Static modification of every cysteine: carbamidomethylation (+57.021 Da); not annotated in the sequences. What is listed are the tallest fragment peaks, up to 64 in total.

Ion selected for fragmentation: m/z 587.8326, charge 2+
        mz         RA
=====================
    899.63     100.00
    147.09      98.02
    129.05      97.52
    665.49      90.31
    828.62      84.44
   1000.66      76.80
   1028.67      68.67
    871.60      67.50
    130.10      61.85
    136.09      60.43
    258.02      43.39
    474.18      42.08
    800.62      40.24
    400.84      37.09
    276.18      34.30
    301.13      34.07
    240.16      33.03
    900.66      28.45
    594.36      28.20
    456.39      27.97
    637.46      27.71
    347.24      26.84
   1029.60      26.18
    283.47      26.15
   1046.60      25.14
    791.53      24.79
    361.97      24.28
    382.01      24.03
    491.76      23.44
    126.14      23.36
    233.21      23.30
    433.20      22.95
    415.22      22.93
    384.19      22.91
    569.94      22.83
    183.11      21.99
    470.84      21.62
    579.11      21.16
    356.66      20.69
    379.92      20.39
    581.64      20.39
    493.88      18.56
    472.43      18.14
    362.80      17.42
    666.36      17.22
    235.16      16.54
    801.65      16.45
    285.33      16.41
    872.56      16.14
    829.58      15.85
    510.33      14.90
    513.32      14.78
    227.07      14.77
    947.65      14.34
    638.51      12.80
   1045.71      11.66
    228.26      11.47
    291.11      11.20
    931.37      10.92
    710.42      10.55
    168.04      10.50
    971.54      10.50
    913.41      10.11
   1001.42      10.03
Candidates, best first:
- LNRPLAYAEK (near certain)
Mass error: +0.0 ppm
Backbone bonds with an ion: 7 of 9
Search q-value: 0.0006
From protein: Aconitate hydratase, mitochondrial (FOXG_03713, A0A0J9WJC2)
Organism: Fusarium oxysporum
Neutral mass: 1173.651 Da
Order taken from the database: L1-N2, P4-L5
Identified fragments: 899.63 -> b8, 147.09 -> y1, 129.05 -> y1-H2O, 665.49 -> b6, 828.62 -> b7, 1028.67 -> b9, 136.09 -> immonium Y, 474.18 -> y8^2+, 276.18 -> y2, 900.66 -> b8 M+1, 594.36 -> b5, 347.24 -> y3, 1029.60 -> b9 M+1, 791.53 -> y7, 384.19 -> b3, 579.11 -> precursor-H2O^2+, 666.36 -> b6 M+1, 829.58 -> b7 M+1, 510.33 -> y4, 947.65 -> y8

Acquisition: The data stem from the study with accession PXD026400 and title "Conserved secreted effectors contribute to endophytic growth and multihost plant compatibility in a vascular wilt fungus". The sample was prepared from Fusarium oxysporum f. sp. lycopersici 4287. Sample details: strain: 4287; extract: secreted proteins, 3 kDa cutoff concentrate, in-gel trypsin digest. Proteins were proteolysed with trypsin. MS/MS acquired on LTQ Orbitrap Elite. Fragments were measured at unit resolution, so match them within 0.5 m/z.